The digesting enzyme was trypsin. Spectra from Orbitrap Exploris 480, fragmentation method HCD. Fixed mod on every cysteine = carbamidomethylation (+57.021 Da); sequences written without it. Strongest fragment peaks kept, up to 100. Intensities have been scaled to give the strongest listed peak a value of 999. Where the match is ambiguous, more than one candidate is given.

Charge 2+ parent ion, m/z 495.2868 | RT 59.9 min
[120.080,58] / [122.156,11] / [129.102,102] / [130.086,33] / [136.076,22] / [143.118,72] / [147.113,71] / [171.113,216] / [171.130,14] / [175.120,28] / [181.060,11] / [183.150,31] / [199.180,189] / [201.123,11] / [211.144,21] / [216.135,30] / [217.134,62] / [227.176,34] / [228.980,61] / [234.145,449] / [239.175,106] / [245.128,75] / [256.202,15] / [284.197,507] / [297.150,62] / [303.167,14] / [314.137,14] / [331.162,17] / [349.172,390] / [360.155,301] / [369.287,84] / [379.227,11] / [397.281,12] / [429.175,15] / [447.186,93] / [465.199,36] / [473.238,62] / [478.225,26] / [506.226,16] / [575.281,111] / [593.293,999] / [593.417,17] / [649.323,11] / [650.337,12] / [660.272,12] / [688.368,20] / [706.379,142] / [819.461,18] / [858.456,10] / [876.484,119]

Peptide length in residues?
Its length is 9 residues.

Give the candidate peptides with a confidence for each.
LGLIPFDSK
Probability correct: 99%

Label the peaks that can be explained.
120.080,Imm-F
129.102,y1-H2O+
130.086,y1-NH3+
143.118,a2+
147.113,y1+
171.113,b2+
183.150,int IP-CO
199.180,int LI-CO
211.144,int IP
216.135,y2-H2O+
217.134,int PF-CO
227.176,int LI
234.145,y2+
245.128,int PF
256.202,a3+
284.197,b3+
297.150,y5++
331.162,y3-H2O+
349.172,y3+
360.155,int PFD
369.287,a4+
397.281,b4+
447.186,int PFDS
473.238,int IPFD
478.225,y4-H2O+
575.281,y5-H2O+
593.293,y5+
688.368,y6-H2O+
706.379,y6+
819.461,y7+
876.484,y8+

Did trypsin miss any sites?
None.

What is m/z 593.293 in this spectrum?
Peak m/z 593.293 -> y5+: the last 5 residues (PFDSK), charge 1+.

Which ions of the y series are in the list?
y1, y2, y3, y5, y6, y7 and y8.

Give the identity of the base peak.
mz=593.293; ion=y5+; description=the last 5 residues (PFDSK), charge 1+